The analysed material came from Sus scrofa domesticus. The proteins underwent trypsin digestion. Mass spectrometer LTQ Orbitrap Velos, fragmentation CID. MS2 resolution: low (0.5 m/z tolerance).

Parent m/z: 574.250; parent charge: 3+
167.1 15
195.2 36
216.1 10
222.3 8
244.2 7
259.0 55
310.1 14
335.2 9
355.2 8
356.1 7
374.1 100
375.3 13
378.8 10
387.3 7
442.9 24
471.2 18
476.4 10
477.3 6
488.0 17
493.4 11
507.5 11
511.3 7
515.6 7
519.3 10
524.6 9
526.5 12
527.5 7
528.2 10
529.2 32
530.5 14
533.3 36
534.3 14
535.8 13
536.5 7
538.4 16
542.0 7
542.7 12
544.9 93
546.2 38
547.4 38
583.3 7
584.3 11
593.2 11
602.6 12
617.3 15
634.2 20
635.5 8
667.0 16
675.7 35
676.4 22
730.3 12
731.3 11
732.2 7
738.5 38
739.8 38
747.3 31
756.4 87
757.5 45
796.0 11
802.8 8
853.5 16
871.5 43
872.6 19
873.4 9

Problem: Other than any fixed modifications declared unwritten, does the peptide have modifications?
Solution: Yes, the peptide carries dioxidation on W9 and carbamidomethylation on C12.

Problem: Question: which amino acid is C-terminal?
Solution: Arginine, R.

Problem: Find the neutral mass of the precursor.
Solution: Taking the proton mass 1.00728 off the m/z and then multiplying by 3 gives 1719.728 Da.

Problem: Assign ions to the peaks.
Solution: y5++ = 374.1; y8++ = 544.9; y11++ = 739.8; y10++ = 675.7; y4 = 529.2; y5 = 747.3; y6++ = 442.9; y7++ = 471.2; b8++ = 488.0; y9++ = 602.6; y5-NH3 = 730.3; y2 = 335.2; y4-H2O = 511.3

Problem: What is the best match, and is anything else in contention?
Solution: NQKFDFGHW(+31.99)GHC(+57.02)R 0.90

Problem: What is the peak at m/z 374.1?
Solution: The peak at m/z 374.1 is y5++: the last 5 residues (WGHCR), charge 2+.

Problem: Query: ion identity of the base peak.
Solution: Peak m/z 374.1 -> y5++: the last 5 residues (WGHCR), charge 2+.

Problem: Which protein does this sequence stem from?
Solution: Seminal plasma acrosin inhibitor A1 (P00999), residues 46 to 58.

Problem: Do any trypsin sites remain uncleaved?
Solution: 1 skipped, after K3.